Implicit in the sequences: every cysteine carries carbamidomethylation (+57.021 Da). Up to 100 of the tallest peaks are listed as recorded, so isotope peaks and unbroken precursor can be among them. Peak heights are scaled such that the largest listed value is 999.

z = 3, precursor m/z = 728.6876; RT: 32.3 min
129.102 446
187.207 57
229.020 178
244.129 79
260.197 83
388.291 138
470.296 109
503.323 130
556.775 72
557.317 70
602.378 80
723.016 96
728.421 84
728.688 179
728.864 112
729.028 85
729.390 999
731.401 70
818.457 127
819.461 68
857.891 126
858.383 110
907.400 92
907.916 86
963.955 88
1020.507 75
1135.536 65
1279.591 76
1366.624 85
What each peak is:
* 728.688 = precursor(3+)
* 388.291 = y3
* 503.323 = y4
* 818.457 = y7
* 857.891 = y17(2+)
* 470.296 = b4
* 723.016 = precursor-NH3(3+)
* 907.400 = y18(2+)
* 963.955 = y19(2+)
* 1366.624 = b14
* 729.028 = precursor(3+) M+1
* 260.197 = y2
* 602.378 = y5
* 244.129 = int. DK
* 1279.591 = y12
* 1020.507 = y9
* 731.401 = b7
* 557.317 = b5
* 819.461 = y7 M+1
* 1135.536 = y10
Suggested sequence: KELVSSSSSGSDSDSEVDKKL
Estimated probability: 0.99
Modifications: none; Mass error: -1.4 ppm; Bond coverage: 13 of 20; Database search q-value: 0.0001; Protein match: Activated RNA polymerase II transcriptional coactivator p15 (SUB1, P53999); Position in protein: 5-25; Organism: Homo sapiens; Observed mass: 2183.041 Da; Order taken from the database: K1-E2, G10-S11, S13-D14, S15-E16, K20-L21

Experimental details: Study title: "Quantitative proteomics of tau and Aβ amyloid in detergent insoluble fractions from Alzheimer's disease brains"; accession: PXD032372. The sample material stems from Homo sapiens. Recorded for this sample: material: frontal cortex; clinical group: Alzheimer's disease. Enzymatic digestion was performed using Lys-N. Fragment spectra were generated by HCD and measured on Orbitrap Eclipse.